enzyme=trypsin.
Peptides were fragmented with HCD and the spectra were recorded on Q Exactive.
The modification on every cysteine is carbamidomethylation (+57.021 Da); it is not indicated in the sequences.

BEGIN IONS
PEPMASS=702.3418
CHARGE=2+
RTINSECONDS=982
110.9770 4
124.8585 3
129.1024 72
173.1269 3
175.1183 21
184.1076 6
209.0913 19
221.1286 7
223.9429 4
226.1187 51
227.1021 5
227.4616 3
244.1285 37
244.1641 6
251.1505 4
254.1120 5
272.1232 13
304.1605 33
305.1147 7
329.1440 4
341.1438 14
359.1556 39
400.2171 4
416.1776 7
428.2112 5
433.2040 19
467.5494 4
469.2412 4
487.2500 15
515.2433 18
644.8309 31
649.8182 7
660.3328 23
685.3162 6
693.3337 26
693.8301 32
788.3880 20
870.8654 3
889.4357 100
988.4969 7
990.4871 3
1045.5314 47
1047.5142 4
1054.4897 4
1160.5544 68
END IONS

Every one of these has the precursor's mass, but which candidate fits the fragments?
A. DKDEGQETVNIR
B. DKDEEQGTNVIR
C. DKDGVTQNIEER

C; DKDGVTQNIEER. Compare the matched b and y ions: 6 for A, 6 for B and 14 for C.

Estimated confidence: 99%
Labelled peaks:
y(1): 175.1183
b(2)-H2O: 226.1187
b(2)-NH3: 227.1021
b(2): 244.1285
internal-DGV: 272.1232
y(2): 304.1605
b(3)-H2O: 341.1438
b(3): 359.1556
internal-KDGV: 400.2171
b(4): 416.1776
y(3): 433.2040
a(5): 487.2500
b(5): 515.2433
y(11)++: 644.8309
y(5): 660.3328
p-H2O++: 693.3337
p-NH3++: 693.8301
y(6): 788.3880
y(7): 889.4357
y(8): 988.4969
y(9): 1045.5314
y(10): 1160.5544